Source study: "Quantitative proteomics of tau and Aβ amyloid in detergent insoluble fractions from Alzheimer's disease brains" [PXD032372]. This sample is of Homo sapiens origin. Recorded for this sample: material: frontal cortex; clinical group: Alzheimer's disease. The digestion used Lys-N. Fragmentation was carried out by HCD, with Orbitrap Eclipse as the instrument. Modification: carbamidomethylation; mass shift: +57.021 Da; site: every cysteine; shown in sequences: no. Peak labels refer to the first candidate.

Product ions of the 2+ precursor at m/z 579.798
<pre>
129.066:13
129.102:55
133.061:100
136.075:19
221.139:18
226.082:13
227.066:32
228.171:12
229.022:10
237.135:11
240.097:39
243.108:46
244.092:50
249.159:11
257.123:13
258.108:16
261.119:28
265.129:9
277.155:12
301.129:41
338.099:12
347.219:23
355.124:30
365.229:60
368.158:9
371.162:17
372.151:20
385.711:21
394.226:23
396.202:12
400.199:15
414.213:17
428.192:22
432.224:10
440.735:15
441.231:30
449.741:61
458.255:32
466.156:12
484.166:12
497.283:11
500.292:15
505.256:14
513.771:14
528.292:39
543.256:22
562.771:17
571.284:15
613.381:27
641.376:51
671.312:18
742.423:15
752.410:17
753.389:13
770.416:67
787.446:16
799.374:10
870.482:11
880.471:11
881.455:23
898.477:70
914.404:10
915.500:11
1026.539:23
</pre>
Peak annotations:
133.06: y1
261.12: y2
228.17: b2
365.23: b3
528.29: b4
641.38: b5
770.42: b6
385.71: b6^2
898.48: b7
449.74: b7^2
1026.54: b8
513.77: b8^2
243.11: y2-H2O
244.09: y2-NH3
372.15: y3-NH3
914.40: y7-NH3
347.22: b3-H2O
752.41: b6-H2O
753.39: b6-NH3
880.47: b7-H2O
881.46: b7-NH3
440.74: b7-H2O^2
441.23: b7-NH3^2
505.26: b8-NH3^2
613.38: a5
742.42: a6
870.48: a7
571.28: parent-NH3^2
237.14: internal VH
240.10: internal EQ-H2O
249.16: internal YL-CO
257.12: internal QQ
258.11: internal EQ
277.16: internal YL
301.13: internal HY
400.20: internal VHY
414.21: internal HYL
543.26: internal HYLE
136.08: Y immonium
Peptide call: KVHYLEQQN, probability 99%
Formula: C51H79N15O16; Theoretical neutral mass: 1157.5829 Da; Intensity explained: 72%; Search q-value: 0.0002; Protein: Neurofilament medium polypeptide (NEFM, P07197); Residues: 118-126; Organism: Homo sapiens; Residues whose order the peaks leave open: K1-V2